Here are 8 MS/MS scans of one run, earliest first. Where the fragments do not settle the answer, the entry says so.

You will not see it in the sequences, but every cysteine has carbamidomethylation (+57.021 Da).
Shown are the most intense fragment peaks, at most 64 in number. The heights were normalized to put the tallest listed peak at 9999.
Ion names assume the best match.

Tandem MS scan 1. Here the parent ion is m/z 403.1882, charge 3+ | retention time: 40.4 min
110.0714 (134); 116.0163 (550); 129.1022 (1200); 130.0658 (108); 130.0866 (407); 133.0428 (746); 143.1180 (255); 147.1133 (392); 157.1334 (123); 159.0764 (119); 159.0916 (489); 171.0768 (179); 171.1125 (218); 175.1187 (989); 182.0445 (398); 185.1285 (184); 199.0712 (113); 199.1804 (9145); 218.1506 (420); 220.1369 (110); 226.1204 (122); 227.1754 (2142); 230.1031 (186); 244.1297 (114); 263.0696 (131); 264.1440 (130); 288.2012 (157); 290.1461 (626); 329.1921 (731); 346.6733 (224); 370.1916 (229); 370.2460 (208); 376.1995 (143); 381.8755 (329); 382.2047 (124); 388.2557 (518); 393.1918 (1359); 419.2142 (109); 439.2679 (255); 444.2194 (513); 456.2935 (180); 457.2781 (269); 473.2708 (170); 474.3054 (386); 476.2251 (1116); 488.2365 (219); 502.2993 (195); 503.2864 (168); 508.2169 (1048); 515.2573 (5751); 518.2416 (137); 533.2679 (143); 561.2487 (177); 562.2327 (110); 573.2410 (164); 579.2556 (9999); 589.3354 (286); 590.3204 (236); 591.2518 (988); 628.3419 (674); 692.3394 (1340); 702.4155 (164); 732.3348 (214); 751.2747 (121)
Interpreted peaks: 133.04 is imm. C(cam); 159.09 is imm. W; 175.12 is y1; 220.14 is b5-H2O++; 230.10 is y3-NH3++; 290.15 is y2; 370.25 is b4; 439.27 is b5-H2O; 457.28 is b5; 476.23 is y3; 508.22 is b9-H2O++; 573.24 is y4-H2O; 591.25 is y4; 732.33 is b7
First choice: KLGASCDWDR, high, 90%
Calculated monoisotopic mass: 1206.5452 Da
Bonds covered: 6 of 9

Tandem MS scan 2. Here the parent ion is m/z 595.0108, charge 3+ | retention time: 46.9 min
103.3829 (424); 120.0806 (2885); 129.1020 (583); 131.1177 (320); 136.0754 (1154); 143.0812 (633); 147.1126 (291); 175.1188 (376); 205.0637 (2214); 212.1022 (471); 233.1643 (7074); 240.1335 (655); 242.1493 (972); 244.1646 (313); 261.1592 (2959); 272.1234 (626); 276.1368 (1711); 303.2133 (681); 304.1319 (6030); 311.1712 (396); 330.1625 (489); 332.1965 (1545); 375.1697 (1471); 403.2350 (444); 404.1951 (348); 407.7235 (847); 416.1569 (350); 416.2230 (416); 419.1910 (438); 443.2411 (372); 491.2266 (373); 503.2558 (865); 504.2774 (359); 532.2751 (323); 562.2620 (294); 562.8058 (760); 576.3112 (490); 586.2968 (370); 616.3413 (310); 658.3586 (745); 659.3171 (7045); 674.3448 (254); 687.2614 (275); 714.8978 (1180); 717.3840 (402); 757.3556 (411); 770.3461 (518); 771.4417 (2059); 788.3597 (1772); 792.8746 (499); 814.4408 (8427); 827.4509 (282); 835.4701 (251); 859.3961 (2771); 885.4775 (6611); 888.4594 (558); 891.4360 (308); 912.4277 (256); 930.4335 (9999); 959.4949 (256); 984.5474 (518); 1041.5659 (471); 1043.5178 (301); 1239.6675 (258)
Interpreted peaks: 175.12 is y1; 242.15 is b2; 303.21 is y2; 586.30 is y5-NH3; 658.36 is y12++; 714.90 is y13++; 771.44 is y14++; 835.47 is y15++
First choice: IQILTSSRPIAANDKR, moderate, 80% / IQILTSSRPLAANDKR, very low, 10%
Mass alone cannot separate the I and L versions.
Likely interfering peptide: FIAAEPASCPK (2+, m/z 595.80): 147.11 is y1; 244.16 is y2; 261.16 is b2; 332.20 is b3; 403.24 is b4; 404.20 is y3; 491.23 is y4; 532.28 is b5; 562.26 is y5; 659.32 is y6; 788.36 is y7; 859.40 is y8; 930.43 is y9; 1043.52 is y10

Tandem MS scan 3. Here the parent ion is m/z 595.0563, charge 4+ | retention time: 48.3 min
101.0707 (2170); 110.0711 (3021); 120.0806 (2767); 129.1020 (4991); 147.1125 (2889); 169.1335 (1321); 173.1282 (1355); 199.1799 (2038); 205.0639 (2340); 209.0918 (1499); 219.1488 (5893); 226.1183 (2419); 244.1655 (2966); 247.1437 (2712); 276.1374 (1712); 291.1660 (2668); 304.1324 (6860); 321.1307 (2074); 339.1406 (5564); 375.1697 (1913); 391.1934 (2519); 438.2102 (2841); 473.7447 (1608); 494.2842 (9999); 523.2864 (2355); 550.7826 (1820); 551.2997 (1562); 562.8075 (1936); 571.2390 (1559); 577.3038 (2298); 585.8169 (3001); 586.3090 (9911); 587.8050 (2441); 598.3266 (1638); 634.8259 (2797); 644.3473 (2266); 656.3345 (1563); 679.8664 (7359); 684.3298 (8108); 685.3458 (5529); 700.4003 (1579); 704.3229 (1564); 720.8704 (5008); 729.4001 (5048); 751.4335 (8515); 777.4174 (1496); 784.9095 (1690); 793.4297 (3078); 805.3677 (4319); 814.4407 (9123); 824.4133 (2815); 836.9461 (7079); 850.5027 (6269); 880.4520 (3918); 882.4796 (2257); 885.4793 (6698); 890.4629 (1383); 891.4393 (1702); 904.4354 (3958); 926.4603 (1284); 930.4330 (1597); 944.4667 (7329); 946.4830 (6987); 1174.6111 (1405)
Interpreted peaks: 101.07 is imm. Q; 110.07 is imm. H; 129.10 is y1-H2O; 147.11 is y1; 199.18 is a2; 244.17 is y2; 598.33 is b5; 634.83 is y12++; 685.35 is y13++; 720.87 is y14++; 777.42 is y15++; 784.91 is b15++; 824.41 is b7; 890.46 is y17++
First choice: ILQQDPEIATGAGHHSVIHEPK, high, 90%
Calculated monoisotopic mass: 2376.2186 Da
Bonds covered: 8 of 21
Likely interfering peptide: M[Oxidation]GVAPTISGPSR (2+, m/z 594.81): 205.06 is b2; 304.13 is b3; 375.17 is b4; 814.44 is y8; 885.48 is y9

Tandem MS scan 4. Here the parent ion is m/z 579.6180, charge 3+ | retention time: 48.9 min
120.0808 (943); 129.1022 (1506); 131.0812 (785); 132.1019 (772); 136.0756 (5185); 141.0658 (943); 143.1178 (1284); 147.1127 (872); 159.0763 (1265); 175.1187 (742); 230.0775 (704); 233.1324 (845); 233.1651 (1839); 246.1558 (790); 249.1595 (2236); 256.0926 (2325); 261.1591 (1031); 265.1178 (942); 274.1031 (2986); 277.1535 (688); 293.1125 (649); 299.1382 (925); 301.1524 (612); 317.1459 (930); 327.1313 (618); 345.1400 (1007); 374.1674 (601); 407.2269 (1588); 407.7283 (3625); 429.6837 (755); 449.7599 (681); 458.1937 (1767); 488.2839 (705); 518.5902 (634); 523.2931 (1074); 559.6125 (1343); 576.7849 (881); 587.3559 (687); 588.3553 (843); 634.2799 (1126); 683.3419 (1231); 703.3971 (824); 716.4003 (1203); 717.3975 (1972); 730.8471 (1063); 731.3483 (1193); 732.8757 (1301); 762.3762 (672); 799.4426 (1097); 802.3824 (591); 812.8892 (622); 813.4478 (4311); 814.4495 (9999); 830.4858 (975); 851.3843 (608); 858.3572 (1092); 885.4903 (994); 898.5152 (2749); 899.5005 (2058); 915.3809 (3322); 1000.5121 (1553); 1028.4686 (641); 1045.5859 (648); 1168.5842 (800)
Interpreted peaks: 129.10 is y1-H2O; 136.08 is imm. Y; 147.11 is y1; 249.16 is a2; 277.15 is b2; 703.40 is y6; 730.85 is y12++; 731.35 is b12++; 1168.58 is y10
First choice: IYYESNTYLEGKEK, high, 90%
Calculated monoisotopic mass: 1735.8305 Da
Bonds covered: 5 of 13
Likely interfering peptide: GTDAPEVIEAR (2+, m/z 579.29): 159.08 is b2; 175.12 is y1; 246.16 is y2; 274.10 is b3; 345.14 is b4; 488.28 is y4; 813.45 is y7

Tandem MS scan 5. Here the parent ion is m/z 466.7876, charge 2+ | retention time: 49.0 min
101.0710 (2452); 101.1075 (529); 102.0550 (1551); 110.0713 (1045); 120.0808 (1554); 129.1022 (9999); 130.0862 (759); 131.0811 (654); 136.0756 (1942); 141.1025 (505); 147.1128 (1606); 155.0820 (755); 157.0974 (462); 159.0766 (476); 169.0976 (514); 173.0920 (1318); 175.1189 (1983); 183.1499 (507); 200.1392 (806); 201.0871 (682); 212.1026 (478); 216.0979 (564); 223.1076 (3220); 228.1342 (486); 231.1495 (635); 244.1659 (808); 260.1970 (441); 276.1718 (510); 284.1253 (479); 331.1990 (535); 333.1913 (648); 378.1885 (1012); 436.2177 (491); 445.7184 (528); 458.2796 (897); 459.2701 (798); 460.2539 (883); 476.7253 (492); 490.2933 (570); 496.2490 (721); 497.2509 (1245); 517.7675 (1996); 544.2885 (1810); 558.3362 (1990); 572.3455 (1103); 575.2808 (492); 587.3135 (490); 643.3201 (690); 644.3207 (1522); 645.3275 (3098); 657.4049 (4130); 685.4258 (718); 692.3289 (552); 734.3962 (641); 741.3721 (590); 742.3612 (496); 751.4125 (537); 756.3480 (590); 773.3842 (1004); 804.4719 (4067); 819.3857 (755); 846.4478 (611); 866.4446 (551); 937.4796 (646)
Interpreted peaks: 101.11 is a1; 120.08 is imm. F; 175.12 is y1; 276.17 is b2; 458.28 is p-NH3++; 459.27 is y4; 460.25 is internal FVVN; 558.34 is y5; 657.40 is y6; 804.47 is y7
First choice: KFVVNIGR, very high, 99%
Calculated monoisotopic mass: 931.5603 Da
Bonds covered: 5 of 7

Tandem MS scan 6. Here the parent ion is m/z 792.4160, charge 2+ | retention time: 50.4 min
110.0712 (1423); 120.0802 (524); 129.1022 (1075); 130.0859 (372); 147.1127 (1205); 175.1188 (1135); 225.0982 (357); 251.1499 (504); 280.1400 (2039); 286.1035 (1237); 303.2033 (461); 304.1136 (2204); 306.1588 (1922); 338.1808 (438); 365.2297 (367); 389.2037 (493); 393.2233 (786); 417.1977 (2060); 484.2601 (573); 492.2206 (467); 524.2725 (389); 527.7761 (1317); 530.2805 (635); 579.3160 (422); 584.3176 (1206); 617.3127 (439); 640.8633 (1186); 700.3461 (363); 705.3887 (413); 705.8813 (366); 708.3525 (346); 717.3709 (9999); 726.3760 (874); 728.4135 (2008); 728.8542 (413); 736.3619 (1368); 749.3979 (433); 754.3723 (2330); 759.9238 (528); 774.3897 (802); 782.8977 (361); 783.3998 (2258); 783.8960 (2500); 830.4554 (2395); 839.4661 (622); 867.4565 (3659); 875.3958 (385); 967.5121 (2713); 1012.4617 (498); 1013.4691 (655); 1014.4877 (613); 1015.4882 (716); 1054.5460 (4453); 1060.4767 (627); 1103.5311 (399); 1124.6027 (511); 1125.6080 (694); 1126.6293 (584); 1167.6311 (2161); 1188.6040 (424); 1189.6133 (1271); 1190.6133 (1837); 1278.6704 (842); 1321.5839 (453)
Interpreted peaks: 110.07 is imm. H; 175.12 is y1; 225.10 is internal SH; 251.15 is internal HI; 286.10 is b3-H2O; 304.11 is b3; 306.16 is y2; 338.18 is internal LSH; 389.20 is a4; 417.20 is b4; 484.26 is y8++; 492.22 is y4; 527.78 is y9++; 530.28 is b5; 584.32 is y10++; 617.31 is b6; 640.86 is y11++; 700.35 is y6-NH3; 717.37 is y6; 726.38 is a7; 736.36 is b7-H2O; 754.37 is b7; 783.90 is p-NH3++; 830.46 is y7; 839.47 is a8; 867.46 is b8; 967.51 is y8; 1054.55 is y9; 1167.63 is y10; 1278.67 is b12
First choice: SSEILSHIPKGEMR, very high, 99%
Calculated monoisotopic mass: 1582.8137 Da
Bonds covered: 9 of 13

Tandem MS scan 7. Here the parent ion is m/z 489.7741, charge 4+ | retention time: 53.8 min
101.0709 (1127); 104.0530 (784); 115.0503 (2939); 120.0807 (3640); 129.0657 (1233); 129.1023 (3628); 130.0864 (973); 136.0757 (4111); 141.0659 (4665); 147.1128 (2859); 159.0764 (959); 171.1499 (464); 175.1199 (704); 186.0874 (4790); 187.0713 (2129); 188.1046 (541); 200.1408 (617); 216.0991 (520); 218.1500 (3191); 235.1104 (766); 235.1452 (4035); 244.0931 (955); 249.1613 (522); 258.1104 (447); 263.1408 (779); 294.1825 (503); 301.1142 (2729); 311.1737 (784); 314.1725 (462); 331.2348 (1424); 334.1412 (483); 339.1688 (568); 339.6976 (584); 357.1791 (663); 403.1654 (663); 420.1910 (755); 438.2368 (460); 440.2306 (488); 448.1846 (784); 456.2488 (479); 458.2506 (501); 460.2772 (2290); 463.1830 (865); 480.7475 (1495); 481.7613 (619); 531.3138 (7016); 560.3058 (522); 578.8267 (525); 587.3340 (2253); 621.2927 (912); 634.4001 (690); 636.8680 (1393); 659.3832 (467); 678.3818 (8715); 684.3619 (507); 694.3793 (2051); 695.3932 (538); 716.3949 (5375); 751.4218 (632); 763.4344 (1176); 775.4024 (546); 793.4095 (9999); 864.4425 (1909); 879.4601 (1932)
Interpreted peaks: 129.10 is y1-H2O; 130.09 is y1-NH3; 147.11 is y1; 159.08 is a2; 187.07 is b2; 258.11 is b3; 339.17 is b4-H2O; 357.18 is b4; 438.24 is b5-H2O; 456.25 is b5; 578.83 is y11-NH3++; 587.33 is y11++; 636.87 is y12++; 659.38 is y6; 684.36 is b7; 694.38 is y13++
First choice: EGAVVIDVGTTRVPDATKK, high, 90%
Calculated monoisotopic mass: 1955.0688 Da
Bonds covered: 9 of 18
Likely interfering peptide: GGADFAEIAK (2+, m/z 489.75): 115.05 is b2; 186.09 is b3; 218.15 is y2; 301.11 is b4; 331.23 is y3; 448.18 is b5; 460.28 is y4; 531.31 is y5; 678.38 is y6; 793.41 is y7

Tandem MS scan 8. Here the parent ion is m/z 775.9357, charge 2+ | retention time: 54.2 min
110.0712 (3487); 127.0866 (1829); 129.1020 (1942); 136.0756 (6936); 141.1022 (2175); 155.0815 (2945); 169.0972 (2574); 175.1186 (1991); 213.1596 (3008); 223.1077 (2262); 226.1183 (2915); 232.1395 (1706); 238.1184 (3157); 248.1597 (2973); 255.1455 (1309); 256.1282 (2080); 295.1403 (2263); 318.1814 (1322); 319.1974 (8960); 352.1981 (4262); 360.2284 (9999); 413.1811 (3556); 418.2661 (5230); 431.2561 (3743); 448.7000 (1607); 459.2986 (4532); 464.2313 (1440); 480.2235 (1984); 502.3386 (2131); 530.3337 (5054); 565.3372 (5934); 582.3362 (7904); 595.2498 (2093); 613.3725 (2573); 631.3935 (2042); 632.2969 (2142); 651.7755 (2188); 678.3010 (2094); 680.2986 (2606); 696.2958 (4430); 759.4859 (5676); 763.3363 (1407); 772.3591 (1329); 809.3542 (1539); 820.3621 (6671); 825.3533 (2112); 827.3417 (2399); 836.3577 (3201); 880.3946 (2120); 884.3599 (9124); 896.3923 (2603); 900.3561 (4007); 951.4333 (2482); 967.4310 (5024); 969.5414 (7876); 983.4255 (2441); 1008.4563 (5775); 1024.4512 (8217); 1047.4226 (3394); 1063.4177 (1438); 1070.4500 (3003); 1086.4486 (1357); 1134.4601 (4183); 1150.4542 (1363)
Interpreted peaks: 175.12 is y1; 255.15 is y2-NH3; 582.34 is y5; 969.54 is b8
First choice: IREILTQDVPNPR, low, 60% / something else, low, 40%
Likely interfering peptide: TLHPDNM[Oxidation]AAGPASYGMTDTM[Oxidation]GR (3+, m/z 776.00): 232.14 is y2; 352.20 is b3; 480.22 is y4; 595.25 is y5; 696.30 is y6; 825.35 is b7; 827.34 is y7; 884.36 is y8; 896.39 is b8; 967.43 is b9; 1024.45 is b10; 1047.42 is y9; 1134.46 is y10

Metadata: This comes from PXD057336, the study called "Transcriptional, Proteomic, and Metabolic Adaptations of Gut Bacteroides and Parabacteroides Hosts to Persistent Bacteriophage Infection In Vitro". The proteins had been digested by trypsin. Fragment spectra were generated by HCD and measured on Orbitrap Exploris 480.